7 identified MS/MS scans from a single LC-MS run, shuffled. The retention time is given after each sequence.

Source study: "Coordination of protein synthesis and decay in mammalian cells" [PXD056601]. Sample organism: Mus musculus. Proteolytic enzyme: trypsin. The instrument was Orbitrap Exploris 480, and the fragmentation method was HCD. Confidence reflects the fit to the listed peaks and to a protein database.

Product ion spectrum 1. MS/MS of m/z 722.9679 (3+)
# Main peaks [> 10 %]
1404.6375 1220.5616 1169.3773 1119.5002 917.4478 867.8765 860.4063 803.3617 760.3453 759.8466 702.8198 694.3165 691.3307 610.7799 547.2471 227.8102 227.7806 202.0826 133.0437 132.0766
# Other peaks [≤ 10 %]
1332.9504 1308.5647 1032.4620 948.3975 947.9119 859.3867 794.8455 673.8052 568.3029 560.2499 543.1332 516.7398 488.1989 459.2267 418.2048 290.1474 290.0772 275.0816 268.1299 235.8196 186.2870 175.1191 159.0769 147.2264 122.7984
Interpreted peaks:
mz,ion
175.1191,y1 +R
418.2048,y3 +NE
547.2471,y4 +E
917.4478,y8
459.2267,y8^2+
1032.4620,y9 +N(+0.98)
516.7398,y9^2+
1119.5002,y10 +S
560.2499,y10^2+
1220.5616,y11 +T
610.7799,y11^2+
1404.6375,y13 +PS
702.8198,y13^2+
759.8466,y14^2+ +N
803.3617,y15^2+ +S
867.8765,y16^2+ +E
947.9119,y17^2+ +C(+57.02)
159.0769,b2 +AS
694.3165,y13-NH3^2+
794.8455,y15-NH3^2+
202.0826,SN internal
275.0816,NC(+57.02) internal
488.1989,PSTSN(+0.98) internal
133.0437,imm C(cam)
760.3453,y14^2+ iso1
Potential peptides:
- ASNC(+57.02)ESNPSTSN(+0.98)GGQKENER (99%)
Retention time: 34.0 min

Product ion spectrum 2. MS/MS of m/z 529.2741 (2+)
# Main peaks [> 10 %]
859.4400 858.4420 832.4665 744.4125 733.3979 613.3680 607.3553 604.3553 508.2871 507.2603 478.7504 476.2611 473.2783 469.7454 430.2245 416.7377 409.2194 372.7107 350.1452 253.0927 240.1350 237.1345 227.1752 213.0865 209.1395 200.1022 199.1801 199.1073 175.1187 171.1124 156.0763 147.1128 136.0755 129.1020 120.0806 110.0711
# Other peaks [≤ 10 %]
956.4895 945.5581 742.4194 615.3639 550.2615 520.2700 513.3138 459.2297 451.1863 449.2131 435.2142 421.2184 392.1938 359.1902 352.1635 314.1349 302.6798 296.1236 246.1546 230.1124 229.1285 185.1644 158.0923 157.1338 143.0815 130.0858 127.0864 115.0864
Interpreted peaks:
mz,ion
175.1187,y1 +R
246.1546,y2 +A
409.2194,y3 +Y
508.2871,y4 +V
607.3553,y5 +V
744.4125,y6 +H
372.7107,y6^2+
859.4400,y7 +D
430.2245,y7^2+
956.4895,y8 +P
478.7504,y8^2+
199.1073,b2 +TP
314.1349,b3 +D
550.2615,b5 +HV
158.0923,y1-NH3
229.1285,y2-NH3
392.1938,y3-NH3
421.2184,y7-H2O^2+
469.7454,y8-H2O^2+
296.1236,b3-H2O
171.1124,a2
520.2700,parent-H2O^2+
209.1395,HV-CO internal
213.0865,PD internal
237.1345,HV internal
253.0927,DH internal
350.1452,PDH internal
352.1635,DHV internal
449.2131,PDHV internal
110.0711,imm H
136.0755,imm Y
Potential peptides:
- TPDHVVYAR (99%)
Retention time: 66.5 min

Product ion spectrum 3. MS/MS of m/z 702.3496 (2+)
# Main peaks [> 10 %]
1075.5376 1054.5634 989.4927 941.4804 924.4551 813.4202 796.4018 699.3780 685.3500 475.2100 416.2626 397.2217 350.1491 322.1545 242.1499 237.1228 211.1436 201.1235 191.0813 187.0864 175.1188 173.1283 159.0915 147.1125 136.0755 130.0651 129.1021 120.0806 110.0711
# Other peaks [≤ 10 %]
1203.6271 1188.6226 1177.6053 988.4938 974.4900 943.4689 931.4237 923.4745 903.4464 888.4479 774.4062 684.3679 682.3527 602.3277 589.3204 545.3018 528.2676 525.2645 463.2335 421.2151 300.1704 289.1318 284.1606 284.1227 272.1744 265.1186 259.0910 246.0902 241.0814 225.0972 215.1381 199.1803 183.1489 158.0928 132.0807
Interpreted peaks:
mz,ion
175.1188,y1 +R
416.2626,y3 +LQ
545.3018,y4 +E
602.3277,y5 +G
699.3780,y6 +P
813.4202,y7 +N
941.4804,y8 +Q
1054.5634,y9 +L
350.1491,b2 +YW
463.2335,b3 +L
158.0928,y1-NH3
682.3527,y6-NH3
796.4018,y7-NH3
923.4745,y8-H2O
924.4551,y8-NH3
322.1545,a2
242.1499,LQ internal
272.1744,WL-CO internal
284.1227,PGE internal
300.1704,WL internal
525.2645,PGELQ internal
136.0755,imm Y
159.0915,imm W
Potential peptides:
- YWLQNPGELQR (90%)
Retention time: 90.1 min

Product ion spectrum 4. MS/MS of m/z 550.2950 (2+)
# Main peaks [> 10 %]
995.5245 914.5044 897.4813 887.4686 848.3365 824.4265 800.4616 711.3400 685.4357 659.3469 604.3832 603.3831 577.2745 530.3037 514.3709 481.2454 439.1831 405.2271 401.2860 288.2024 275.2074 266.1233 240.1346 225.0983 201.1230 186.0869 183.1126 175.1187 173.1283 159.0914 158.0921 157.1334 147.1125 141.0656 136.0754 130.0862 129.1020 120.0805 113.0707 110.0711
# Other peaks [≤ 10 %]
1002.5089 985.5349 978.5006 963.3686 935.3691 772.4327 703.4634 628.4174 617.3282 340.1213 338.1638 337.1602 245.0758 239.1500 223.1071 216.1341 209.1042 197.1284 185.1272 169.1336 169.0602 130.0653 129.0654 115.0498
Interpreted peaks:
mz,ion
175.1187,y1 +R
288.2024,y2 +L
401.2860,y3 +L
514.3709,y4 +L
628.4174,y5 +N
685.4357,y6 +G
800.4616,y7 +N(+0.98)
914.5044,y8 +N
985.5349,y9 +A
186.0869,b2 +NA
897.4813,y8-NH3
169.0602,b2-NH3
158.0921,a2
Potential peptides:
- NANN(+0.98)GNLLLR (99%)
Retention time: 71.9 min

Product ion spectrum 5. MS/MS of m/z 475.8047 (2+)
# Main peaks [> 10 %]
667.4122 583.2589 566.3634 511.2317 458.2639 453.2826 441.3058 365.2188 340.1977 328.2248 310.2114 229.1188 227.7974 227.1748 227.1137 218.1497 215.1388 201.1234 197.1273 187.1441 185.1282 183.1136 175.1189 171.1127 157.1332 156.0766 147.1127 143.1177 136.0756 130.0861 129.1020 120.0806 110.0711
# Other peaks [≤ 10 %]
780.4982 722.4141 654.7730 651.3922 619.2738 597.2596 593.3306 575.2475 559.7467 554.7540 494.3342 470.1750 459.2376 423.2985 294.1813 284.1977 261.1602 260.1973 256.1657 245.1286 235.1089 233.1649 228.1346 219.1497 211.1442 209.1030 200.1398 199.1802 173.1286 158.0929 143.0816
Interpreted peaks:
mz,ion
156.0766,y1 +H
227.1137,y2 +A
340.1977,y3 +L
453.2826,y4 +L
566.3634,y5 +I
667.4122,y6 +T
780.4982,y7 +L
171.1127,b2 +AV
284.1977,b3 +L
209.1030,y2-H2O
143.1177,a2
310.2114,LTI-H2O internal
328.2248,LTI internal
441.3058,LTIL internal
110.0711,imm H
Potential peptides:
- AVLTILLAH (99%)
Retention time: 113.4 min

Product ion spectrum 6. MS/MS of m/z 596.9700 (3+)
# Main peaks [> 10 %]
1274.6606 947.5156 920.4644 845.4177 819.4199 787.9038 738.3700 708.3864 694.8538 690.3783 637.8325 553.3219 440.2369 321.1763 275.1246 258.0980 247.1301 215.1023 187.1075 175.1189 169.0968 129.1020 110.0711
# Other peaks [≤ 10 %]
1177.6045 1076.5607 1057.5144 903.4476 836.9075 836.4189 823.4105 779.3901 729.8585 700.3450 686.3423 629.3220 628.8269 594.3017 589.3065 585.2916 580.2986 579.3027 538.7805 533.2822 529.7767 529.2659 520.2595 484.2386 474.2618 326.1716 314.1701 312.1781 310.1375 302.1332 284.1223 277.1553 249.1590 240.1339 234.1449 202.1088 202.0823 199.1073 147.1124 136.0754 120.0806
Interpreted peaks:
mz,ion
175.1189,y1 +R
312.1781,y2 +H
440.2369,y3 +Q
553.3219,y4 +L
690.3783,y5 +H
819.4199,y6 +E
947.5156,y7 +K
474.2618,y7^2+
1076.5607,y8 +E
538.7805,y8^2+
1177.6045,y9 +T
589.3065,y9^2+
1274.6606,y10 +P
637.8325,y10^2+
694.8538,y11^2+ +N
738.3700,y12^2+ +S
787.9038,y13^2+ +V
845.4177,y14^2+ +D
215.1023,b2 +VD
314.1701,b3 +V
529.7767,y8-H2O^2+
580.2986,y9-H2O^2+
628.8269,y10-H2O^2+
629.3220,y10-NH3^2+
686.3423,y11-NH3^2+
729.8585,y12-NH3^2+
779.3901,y13-NH3^2+
836.4189,y14-H2O^2+
836.9075,y14-NH3^2+
187.1075,a2
199.1073,PT internal
202.0823,SN internal
284.1223,DVS-H2O internal
302.1332,DVS internal
110.0711,imm H
Potential peptides:
- VDVSNPTEKEHLQHR (99%)
Retention time: 62.4 min

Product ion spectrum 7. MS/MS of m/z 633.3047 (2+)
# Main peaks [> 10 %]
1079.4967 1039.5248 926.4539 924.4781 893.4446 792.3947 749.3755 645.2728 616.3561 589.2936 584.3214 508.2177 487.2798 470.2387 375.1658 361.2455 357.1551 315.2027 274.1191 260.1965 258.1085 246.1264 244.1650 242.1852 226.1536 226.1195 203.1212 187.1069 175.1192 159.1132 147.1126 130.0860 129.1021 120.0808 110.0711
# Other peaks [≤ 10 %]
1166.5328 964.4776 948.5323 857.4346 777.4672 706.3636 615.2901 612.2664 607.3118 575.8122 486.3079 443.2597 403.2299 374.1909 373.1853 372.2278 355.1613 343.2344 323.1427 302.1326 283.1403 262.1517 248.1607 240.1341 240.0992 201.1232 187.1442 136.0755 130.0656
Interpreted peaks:
mz,ion
147.1126,y1 +K
248.1607,y2 +T
361.2455,y3 +L
607.3118,y5 +MN(+0.98)
792.3947,y7 +GQ
893.4446,y8 +T
964.4776,y9 +A
1079.4967,y10 +D
1166.5328,y11 +S
187.1069,b2 +VS
302.1326,b3 +D
129.1021,y1-H2O
130.0860,y1-NH3
343.2344,y3-H2O
589.2936,y5-H2O
355.1613,b4-H2O
159.1132,a2
Potential peptides:
- VSDATGQMN(+0.98)LTK (98%)
Retention time: 59.8 min